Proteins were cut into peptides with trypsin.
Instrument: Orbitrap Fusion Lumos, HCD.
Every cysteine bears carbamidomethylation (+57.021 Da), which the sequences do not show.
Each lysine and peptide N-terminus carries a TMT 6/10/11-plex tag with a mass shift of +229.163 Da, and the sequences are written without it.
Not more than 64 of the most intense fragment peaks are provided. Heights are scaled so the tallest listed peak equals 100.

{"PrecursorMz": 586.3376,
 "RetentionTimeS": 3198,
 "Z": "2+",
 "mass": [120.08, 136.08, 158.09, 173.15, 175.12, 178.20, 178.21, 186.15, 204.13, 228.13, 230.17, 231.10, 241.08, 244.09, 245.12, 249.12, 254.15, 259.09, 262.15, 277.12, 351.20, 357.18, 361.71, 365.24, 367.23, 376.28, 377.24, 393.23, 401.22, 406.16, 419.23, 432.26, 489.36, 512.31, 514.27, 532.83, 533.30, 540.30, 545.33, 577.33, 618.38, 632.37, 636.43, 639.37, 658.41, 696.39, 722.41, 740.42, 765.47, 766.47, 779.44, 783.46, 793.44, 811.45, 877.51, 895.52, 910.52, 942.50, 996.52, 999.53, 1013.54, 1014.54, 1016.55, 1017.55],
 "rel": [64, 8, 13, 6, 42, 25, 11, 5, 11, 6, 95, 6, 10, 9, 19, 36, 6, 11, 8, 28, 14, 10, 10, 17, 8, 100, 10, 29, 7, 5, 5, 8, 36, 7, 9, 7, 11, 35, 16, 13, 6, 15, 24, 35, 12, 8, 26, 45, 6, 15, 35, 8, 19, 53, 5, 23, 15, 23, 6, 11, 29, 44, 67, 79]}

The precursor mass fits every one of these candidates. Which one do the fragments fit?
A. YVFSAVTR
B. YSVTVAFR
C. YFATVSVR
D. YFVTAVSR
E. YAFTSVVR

D, sequence YFVTAVSR.

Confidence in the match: 99%
Annotation:
* 120.08 = imm F
* 136.08 = imm Y
* 158.09 = y1-NH3
* 175.12 = y1
* 230.17 = cleaved tag
* 245.12 = y2-NH3
* 262.15 = y2
* 365.24 = a1
* 393.23 = b1
* 419.23 = internal-FVTA
* 432.26 = y4
* 512.31 = a2
* 533.30 = y5
* 540.30 = b2
* 577.33 = precursor-H2O 2+
* 632.37 = y6
* 639.37 = b3
* 722.41 = b4-H2O
* 740.42 = b4
* 779.44 = y7
* 783.46 = a5
* 793.44 = b5-H2O
* 811.45 = b5
* 910.52 = b6